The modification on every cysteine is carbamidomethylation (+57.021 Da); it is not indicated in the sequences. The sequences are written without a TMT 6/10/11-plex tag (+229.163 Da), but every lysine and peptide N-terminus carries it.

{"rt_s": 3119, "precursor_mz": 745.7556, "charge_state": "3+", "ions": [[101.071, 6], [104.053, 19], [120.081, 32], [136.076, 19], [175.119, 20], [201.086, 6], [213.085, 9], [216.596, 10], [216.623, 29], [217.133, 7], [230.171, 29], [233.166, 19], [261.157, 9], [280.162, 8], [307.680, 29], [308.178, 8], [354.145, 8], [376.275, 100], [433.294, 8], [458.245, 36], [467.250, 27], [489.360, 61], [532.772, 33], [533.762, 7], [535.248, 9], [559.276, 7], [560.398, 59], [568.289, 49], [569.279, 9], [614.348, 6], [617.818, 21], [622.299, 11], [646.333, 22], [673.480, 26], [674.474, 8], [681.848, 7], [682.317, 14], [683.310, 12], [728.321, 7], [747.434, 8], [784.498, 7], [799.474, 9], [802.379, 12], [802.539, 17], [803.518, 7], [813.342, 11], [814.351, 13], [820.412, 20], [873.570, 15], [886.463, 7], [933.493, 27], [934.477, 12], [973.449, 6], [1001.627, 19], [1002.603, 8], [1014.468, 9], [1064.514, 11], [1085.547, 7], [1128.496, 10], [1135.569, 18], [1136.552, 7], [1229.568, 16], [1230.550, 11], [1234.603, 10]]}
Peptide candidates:
#1 SMSSPTIMAVGAAELALK - 0.99
PTMs: only the fixed ones | Formula: C92[13C]8H173N21[15N]2O29S2 | Backbone bonds with an ion: 12 of 17 | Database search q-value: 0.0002 | Species: Rattus norvegicus | Order not shown by the fragments: S1-S4, P5-T6, G11-A12
Explained peaks: 376.275 (y1 +K); 489.360 (y2 +L); 560.398 (y3 +A); 673.480 (y4 +L); 802.539 (y5 +E); 873.570 (y6 +A); 1001.627 (y8 +GA); 622.299 (b4); 820.412 (b6 +PT); 933.493 (b7 +I); 1064.514 (b8 +M); 1135.569 (b9 +A); 784.498 (y5-H2O); 104.053 (imm. M); 230.171 (whole tag)

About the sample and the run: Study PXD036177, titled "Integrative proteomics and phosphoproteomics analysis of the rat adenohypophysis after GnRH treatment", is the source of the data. The biological source of the sample is Rattus norvegicus. Sample details: material: adenohypophysis; multiplexed conditions: negative control and GnRH (gonadorelin) treated. Digestion protease: trypsin. Measured on Q Exactive HF (HCD).